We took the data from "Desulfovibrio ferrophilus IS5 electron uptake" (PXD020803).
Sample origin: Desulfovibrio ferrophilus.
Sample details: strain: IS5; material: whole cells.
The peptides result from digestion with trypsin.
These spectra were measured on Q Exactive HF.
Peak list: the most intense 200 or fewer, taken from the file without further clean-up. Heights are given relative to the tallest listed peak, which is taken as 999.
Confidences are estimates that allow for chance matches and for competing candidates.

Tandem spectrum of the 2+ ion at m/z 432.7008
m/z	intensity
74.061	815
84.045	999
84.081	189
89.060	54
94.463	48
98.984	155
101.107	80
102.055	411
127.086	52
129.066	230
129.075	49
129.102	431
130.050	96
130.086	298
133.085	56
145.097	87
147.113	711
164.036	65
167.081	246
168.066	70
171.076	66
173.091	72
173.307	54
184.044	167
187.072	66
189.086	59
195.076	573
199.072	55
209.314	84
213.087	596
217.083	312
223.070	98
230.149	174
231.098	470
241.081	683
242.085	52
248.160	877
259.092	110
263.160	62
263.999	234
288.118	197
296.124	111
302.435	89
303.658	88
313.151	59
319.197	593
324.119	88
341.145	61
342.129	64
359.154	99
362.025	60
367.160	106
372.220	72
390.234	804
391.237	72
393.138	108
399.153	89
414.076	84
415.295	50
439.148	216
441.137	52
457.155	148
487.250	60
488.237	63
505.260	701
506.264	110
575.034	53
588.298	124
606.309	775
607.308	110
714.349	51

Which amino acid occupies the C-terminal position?
That is lysine (K).

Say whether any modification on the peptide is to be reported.
No modification to report.

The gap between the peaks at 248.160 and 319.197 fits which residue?
Spacing 71.037 -> alanine (A), residue mass 71.037.

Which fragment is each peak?
147.113 [y(1) +K], 248.160 [y(2) +T], 319.197 [y(3) +A], 390.234 [y(4) +A], 505.260 [y(5) +D], 606.309 [y(6) +T], 303.658 [y(6)++], 259.092 [b(2) +EE], 129.102 [y(1)-H2O], 130.086 [y(1)-NH3], 230.149 [y(2)-H2O], 372.220 [y(4)-H2O], 487.250 [y(5)-H2O], 488.237 [y(5)-NH3], 588.298 [y(6)-H2O], 241.081 [b(2)-H2O], 342.129 [b(3)-H2O], 457.155 [b(4)-H2O], 102.055 [a(1)], 231.098 [a(2)], 145.097 [int(AT-CO)], 173.091 [int(AT)], 187.072 [int(DA)], 189.086 [int(TD-CO)], 199.072 [int(TD-H2O)], 217.083 [int(TD)], 288.118 [int(TDA)], 359.154 [int(TDAA)], 74.061 [imm. T], 84.045 [imm. E-H2O], 84.081 [imm. K-NH3], 101.107 [imm. K], 242.085 [b(2)-H2O M+1], 391.237 [y(4) M+1], 506.264 [y(5) M+1], 607.308 [y(6) M+1]

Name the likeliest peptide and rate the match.
  EETDAATK, probability 0.99